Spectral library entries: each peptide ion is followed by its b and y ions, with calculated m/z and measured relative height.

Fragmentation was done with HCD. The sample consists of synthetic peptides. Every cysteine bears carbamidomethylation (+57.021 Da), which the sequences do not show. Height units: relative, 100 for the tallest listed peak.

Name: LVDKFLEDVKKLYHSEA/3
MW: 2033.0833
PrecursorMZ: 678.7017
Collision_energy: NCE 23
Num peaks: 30
213.160 21 b2+
219.098 3 y2+
306.130 14 y3+
328.187 7 b3+
424.219 8 y7++
443.188 8 y4+
456.282 5 b4+
488.267 10 y8++
537.801 100 y9++
594.337 2 b10++
595.314 16 y10++
603.350 4 b5+
606.252 4 y5+
658.385 13 b11++
659.836 3 y11++
714.927 12 b12++
716.378 6 y12++
719.336 8 y6+
789.912 20 y13++
796.458 8 b13++
845.477 7 b7+
847.431 11 y7+
853.959 9 y14++
864.988 21 b14++
908.504 8 b15++
911.473 51 y15++
960.504 27 b8+
961.007 5 y16++
975.526 3 y8+
1059.572 5 b9+

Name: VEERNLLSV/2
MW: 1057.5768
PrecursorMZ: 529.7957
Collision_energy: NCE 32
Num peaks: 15
118.086 27 y1+
205.118 90 y2+
229.118 13 b2+
314.656 5 b5++
318.202 3 y3+
371.198 12 b6++
471.256 7 b8++
514.262 6 b4+
628.305 33 b5+
701.430 3 y6+
741.389 100 b6+
830.473 26 y7+
854.473 95 b7+
941.505 27 b8+
959.516 16 y8+

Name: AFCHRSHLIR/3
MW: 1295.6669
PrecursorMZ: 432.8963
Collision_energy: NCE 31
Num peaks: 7
175.119 32 y1+
288.203 3 y2+
391.243 8 y6++
459.773 38 y7++
539.788 100 y8++
613.322 25 y9++
625.378 5 y5+

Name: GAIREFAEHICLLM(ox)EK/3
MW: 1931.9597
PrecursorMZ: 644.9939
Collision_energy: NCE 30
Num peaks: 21
129.066 3 b2+
147.113 27 y1+
242.150 5 b3+
423.191 11 y3+
506.254 100 b9++
530.270 19 y8++
536.275 17 y4+
562.796 19 b10++
630.310 5 y10++
642.811 29 b11++
649.359 19 y5+
699.353 27 b12++
745.399 25 b7+
755.895 16 b13++
809.390 38 y6+
829.413 12 b14++
846.416 6 y13++
874.442 62 b8+
893.934 5 b15++
922.474 21 y7+
1011.501 15 b9+

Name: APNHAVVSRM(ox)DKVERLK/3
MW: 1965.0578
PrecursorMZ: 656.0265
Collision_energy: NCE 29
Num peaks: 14
147.113 28 y1+
169.097 17 b2+
420.199 14 b4+
491.236 16 b5+
590.305 12 b6+
597.788 23 b11++
639.353 20 y10++
688.888 19 y11++
689.373 17 b7+
738.422 32 y12++
772.504 19 y6+
773.940 100 y13++
842.470 42 y14++
899.491 39 y15++

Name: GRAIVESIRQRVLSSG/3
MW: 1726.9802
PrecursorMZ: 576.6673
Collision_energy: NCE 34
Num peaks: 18
163.071 35 y2+
214.130 14 b2+
250.103 11 y3+
313.685 4 b6++
398.251 12 b4+
491.793 15 b9++
497.319 17 b5+
508.304 5 y9++
551.820 94 y10++
616.341 11 y11++
618.357 7 y6+
626.362 43 b6+
665.875 57 y12++
683.407 22 b12++
713.394 15 b7+
722.418 28 y13++
746.416 14 y7+
757.936 100 y14++

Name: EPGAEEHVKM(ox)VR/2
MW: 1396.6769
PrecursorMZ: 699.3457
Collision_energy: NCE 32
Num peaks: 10
175.119 23 y1+
549.318 44 y4+
586.298 40 y10++
634.824 100 y11++
648.386 20 y5+
785.445 40 y6+
914.488 32 y7+
1043.530 18 y8+
1114.567 12 y9+
1171.589 14 y10+

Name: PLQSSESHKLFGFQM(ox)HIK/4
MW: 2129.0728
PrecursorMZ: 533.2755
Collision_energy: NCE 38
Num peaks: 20
147.113 100 y1+
211.144 97 b2+
260.197 58 y2+
339.203 53 b3+
397.256 66 y3+
410.213 9 y6++
426.235 9 b4+
497.751 9 b9++
512.258 7 y8++
513.267 15 b5+
544.291 37 y4+
632.847 5 y10++
672.350 32 y5+
701.377 5 y11++
819.418 8 y6+
866.400 16 b8+
876.440 39 y7+
896.446 17 y15++
1023.508 26 y8+
1136.592 22 y9+

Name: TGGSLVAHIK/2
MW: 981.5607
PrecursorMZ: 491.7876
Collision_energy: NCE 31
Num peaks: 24
147.113 22 y1+
159.076 86 b2+
216.098 36 b3+
260.197 24 y2+
284.184 1 y5++
303.130 24 b4+
340.726 10 y6++
362.193 3 b8++
384.242 9 y7++
397.256 37 y3+
412.753 18 y8++
416.214 12 b5+
418.735 1 b9++
441.264 25 y9++
468.293 80 y4+
515.282 3 b6+
567.361 100 y5+
586.320 2 b7+
680.445 47 y6+
723.378 9 b8+
767.477 32 y7+
824.499 64 y8+
836.462 4 b9+
881.520 49 y9+